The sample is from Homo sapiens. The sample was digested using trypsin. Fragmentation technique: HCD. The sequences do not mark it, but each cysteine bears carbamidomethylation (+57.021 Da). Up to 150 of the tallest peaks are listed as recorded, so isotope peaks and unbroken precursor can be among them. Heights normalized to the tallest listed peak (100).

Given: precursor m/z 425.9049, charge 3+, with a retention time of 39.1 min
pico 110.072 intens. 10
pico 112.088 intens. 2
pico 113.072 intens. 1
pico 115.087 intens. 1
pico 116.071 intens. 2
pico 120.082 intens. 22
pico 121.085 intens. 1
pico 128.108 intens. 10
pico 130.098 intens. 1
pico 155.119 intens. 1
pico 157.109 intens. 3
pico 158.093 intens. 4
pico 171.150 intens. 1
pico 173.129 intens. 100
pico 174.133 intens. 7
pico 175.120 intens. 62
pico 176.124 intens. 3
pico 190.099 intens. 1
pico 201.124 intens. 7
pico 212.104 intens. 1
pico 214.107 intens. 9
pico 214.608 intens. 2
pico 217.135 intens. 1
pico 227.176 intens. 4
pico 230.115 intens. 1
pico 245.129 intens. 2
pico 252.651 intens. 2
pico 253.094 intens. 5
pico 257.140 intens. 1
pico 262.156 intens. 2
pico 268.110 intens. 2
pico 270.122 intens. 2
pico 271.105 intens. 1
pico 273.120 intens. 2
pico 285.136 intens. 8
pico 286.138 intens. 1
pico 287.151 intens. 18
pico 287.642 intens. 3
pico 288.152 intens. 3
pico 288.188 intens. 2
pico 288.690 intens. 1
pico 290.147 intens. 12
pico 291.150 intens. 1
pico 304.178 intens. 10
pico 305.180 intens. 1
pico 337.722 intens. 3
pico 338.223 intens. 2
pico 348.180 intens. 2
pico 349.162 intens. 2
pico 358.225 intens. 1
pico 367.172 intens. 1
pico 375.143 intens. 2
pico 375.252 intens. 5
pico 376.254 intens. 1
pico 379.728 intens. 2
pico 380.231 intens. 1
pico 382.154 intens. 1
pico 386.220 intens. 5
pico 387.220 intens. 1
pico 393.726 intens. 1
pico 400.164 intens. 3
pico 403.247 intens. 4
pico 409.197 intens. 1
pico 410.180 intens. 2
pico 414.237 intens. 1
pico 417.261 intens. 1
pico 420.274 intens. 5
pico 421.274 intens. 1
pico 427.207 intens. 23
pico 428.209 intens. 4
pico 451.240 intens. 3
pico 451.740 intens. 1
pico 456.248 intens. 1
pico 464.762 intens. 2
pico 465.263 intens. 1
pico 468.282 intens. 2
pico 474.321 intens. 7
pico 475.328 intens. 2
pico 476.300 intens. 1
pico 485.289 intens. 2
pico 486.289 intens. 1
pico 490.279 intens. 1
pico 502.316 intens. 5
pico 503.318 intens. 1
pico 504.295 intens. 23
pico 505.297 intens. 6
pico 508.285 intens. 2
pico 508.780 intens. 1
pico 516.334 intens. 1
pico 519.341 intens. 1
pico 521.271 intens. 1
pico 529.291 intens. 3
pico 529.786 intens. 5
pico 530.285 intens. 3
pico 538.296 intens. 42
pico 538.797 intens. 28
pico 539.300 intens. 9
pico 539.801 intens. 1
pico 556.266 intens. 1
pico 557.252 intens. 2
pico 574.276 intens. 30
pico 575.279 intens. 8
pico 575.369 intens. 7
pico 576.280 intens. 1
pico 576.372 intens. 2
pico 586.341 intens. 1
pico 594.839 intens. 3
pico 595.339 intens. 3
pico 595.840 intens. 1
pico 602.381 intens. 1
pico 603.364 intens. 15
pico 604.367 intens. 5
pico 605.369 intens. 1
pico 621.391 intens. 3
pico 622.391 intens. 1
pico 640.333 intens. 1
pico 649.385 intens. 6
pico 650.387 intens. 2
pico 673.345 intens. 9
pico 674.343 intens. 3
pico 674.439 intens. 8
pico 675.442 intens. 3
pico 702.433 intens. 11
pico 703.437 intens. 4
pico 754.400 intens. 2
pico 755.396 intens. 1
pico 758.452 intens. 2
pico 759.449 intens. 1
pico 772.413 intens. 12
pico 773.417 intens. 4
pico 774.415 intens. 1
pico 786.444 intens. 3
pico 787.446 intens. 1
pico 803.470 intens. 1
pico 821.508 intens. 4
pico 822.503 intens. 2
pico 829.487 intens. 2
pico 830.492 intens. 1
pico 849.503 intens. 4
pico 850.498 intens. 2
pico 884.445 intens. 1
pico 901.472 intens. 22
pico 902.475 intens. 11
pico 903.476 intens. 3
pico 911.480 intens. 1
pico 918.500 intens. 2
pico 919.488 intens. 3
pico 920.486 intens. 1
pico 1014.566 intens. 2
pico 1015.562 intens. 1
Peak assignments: y1 (175.120) | y2 (290.147) | y3^2 (214.107) | y4 (574.276) | y4^2 (287.642) | y5 (673.345) | y6 (772.413) | y7^2 (464.762) | y8^2 (538.296) | y9^2 (594.839) | b2 (201.124) | b4 (504.295) | b4^2 (252.651) | b5 (603.364) | b6 (702.433) | b7 (849.503) | y1-18 (157.109) | y1-17 (158.093) | y2-17 (273.120) | y3-18 (409.197) | y3-17 (410.180) | y4-18 (556.266) | y4-17 (557.252) | y6-18 (754.400) | y7-17^2 (456.248) | y8-18^2 (529.291) | y8-17^2 (529.786) | b5-17 (586.341) | a2 (173.129) | a4 (476.300) | a5 (575.369) | a6 (674.439) | a7 (821.508) | int HD (253.094) | int FH-28 (257.140) | int FH (285.136) | int FR (304.178) | int FHD (400.164) | int FRV (403.247) | int IFR (417.261) | int FRVV (502.316) | int IFRV (516.334) | imm(H) (110.072) | imm(R-17) (112.088) | imm(F) (120.082) | imm(F) 13C (121.085) | a2 13C (174.133) | y1 13C (176.124) | y3^2 13C (214.608) | int FH 13C (286.138) | y2 13C (291.150) | int FR 13C (305.180) | y7^2 13C (465.263) | int FRVV 13C (503.318) | b4 13C (505.297) | y8-17^2 13C (530.285) | y8^2 13C (538.797) | y8^2 13C2 (539.300) | y8^2 13C3 (539.801) | y4 13C (575.279) | y4 13C2 (576.280) | a5 13C (576.372) | y9^2 13C (595.339) | y9^2 13C2 (595.840) | b5 13C (604.367) | b5 13C2 (605.369) | y5 13C (674.343) | a6 13C (675.442) | b6 13C (703.437) | y6 13C (773.417) | y6 13C2 (774.415)
Potential peptides:
- SIFRVVFHDR (very high, 99%)
Molecular formula: C59H90N18O14; Precursor mass error: +3.5 ppm; Matched intensity: 72%; Bonds covered: 9 of 9; Observed mass: 1274.693 Da; Stretches of unproven order: none